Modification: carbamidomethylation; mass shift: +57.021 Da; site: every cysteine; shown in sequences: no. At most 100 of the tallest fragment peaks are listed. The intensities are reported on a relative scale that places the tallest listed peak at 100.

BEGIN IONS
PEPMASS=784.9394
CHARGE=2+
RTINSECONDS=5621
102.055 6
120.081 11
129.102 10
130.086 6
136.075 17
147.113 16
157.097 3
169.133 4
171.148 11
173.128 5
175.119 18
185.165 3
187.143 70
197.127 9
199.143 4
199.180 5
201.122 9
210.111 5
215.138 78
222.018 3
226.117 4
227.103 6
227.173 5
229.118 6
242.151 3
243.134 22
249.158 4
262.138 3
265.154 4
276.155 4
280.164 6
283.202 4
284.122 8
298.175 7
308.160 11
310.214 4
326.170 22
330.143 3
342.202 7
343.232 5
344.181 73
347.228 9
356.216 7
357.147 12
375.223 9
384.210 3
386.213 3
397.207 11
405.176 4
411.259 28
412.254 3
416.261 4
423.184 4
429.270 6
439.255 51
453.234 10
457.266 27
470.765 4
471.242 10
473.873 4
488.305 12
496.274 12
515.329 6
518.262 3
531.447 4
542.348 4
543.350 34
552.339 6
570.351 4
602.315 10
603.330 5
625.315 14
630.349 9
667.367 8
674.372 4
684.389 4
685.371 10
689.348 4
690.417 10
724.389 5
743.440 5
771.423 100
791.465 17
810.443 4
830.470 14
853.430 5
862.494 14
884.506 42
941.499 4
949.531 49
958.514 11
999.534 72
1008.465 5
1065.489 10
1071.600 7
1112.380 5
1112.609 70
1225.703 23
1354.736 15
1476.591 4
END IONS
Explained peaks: 147.11 (y1), 276.16 (y2), 375.22 (y3), 488.31 (y4), 603.33 (y5), 674.37 (y6), 771.42 (y7), 386.21 (y7^2), 884.51 (y8), 999.53 (y9), 1112.61 (y10), 1225.70 (y11), 1354.74 (y12), 215.14 (b2), 344.18 (b3), 457.27 (b4), 570.35 (b5), 685.37 (b6), 129.10 (y1-H2O), 130.09 (y1-NH3), 197.13 (b2-H2O), 326.17 (b3-H2O), 439.26 (b4-H2O), 552.34 (b5-H2O), 667.37 (b6-H2O), 187.14 (a2), 429.27 (a4), 199.18 (internal LL-CO), 201.12 (internal LD-CO), 227.17 (internal LL), 229.12 (internal LD), 243.13 (internal LE), 284.12 (internal PAD), 342.20 (internal LLD), 356.22 (internal LEL), 397.21 (internal DLPA), 471.24 (internal ELLD), 496.27 (internal PADIV), 625.32 (internal PADIVE), 102.06 (Imm-E)
First choice: TLELLDLPADIVEK - very strong
Precursor mass error: -4.2 ppm; Explained intensity: 64%; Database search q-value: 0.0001; Source protein: Uncharacterized protein (AXG93_406s1340, A0A176VED4); Measured neutral mass: 1567.864 Da; Order not shown by the fragments: T1-L2

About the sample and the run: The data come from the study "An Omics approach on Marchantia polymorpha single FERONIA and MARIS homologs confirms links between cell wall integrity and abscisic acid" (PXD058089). Sample species: Marchantia polymorpha. Sample details: run type: fraction series; material: thallus with rhizoids; pooled conditions: Tak-1, Tak-2, Mpfer-1, Mpmri-1; extract: strong cation exchange fractionation; fraction: SCX fraction 5. The protease used was trypsin. Tandem mass spectra were obtained on Q Exactive Plus by means of HCD fragmentation.